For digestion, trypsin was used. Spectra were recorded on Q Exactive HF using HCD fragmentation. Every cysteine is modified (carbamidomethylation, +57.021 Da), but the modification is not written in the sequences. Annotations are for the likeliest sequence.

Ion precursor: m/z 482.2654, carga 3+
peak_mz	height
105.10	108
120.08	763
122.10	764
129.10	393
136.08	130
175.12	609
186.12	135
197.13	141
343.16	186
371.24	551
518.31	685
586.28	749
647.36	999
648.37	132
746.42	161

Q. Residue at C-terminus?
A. Residue: arginine (R).

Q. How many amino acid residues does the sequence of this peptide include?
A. It has 12 residues.

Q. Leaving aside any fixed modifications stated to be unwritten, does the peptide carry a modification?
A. None.

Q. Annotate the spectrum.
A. 175.12 y1, 371.24 y3, 186.12 y3++, 518.31 y4, 647.36 y5, 746.42 y6, 586.28 b5, 197.13 internal PV, 343.16 internal IND, 120.08 imm. F

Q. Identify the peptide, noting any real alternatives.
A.
  DKINDLVEFPVR 0.99

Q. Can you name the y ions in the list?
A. y1, y3, y4, y5 and y6.